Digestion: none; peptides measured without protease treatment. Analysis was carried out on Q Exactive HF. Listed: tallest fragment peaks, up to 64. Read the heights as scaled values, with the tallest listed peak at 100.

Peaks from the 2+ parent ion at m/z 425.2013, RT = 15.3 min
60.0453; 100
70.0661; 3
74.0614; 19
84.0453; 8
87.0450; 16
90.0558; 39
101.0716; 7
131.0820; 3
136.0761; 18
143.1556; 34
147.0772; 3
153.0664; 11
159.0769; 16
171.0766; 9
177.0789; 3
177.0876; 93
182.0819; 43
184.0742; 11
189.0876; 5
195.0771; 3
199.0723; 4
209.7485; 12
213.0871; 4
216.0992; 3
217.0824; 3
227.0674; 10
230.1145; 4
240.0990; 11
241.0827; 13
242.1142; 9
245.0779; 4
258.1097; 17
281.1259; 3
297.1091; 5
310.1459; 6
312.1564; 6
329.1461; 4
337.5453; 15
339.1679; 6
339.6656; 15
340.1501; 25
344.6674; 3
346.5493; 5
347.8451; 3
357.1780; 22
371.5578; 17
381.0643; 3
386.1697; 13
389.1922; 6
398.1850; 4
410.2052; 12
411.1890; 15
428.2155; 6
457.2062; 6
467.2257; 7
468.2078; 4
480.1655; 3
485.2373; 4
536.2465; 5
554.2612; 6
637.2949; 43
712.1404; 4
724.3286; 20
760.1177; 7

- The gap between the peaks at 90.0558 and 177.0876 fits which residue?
  Here the gap is 87.0318, a match for serine (S) with its residue mass of 87.0320.

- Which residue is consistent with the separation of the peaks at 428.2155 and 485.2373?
  gap=57.0218; residue=glycine (G); residue mass=57.0215

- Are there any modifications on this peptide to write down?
  No modifications to list.

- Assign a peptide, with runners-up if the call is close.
  QEVAGSTSA (confidence 0.99)

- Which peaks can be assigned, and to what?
  m/z 90.0558: y(1)
m/z 177.0876: y(2)
m/z 258.1097: b(2)
m/z 357.1780: b(3)
m/z 428.2155: b(4)
m/z 485.2373: b(5)
m/z 159.0769: y(2)-H2O
m/z 240.0990: b(2)-H2O
m/z 241.0827: b(2)-NH3
m/z 339.1679: b(3)-H2O
m/z 340.1501: b(3)-NH3
m/z 410.2052: b(4)-H2O
m/z 411.1890: b(4)-NH3
m/z 467.2257: b(5)-H2O
m/z 468.2078: b(5)-NH3
m/z 554.2612: b(6)-H2O
m/z 101.0716: a(1)
m/z 230.1145: a(2)
m/z 216.0992: int. AGS
m/z 60.0453: S immonium
m/z 74.0614: T immonium
m/z 84.0453: E-H2O immonium

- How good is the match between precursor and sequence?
  By calculation the m/z is 425.2011, which means an error of +0.6 ppm.

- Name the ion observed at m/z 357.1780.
  m/z 357.1780: b(3), the first 3 residues (QEV), charge 1+.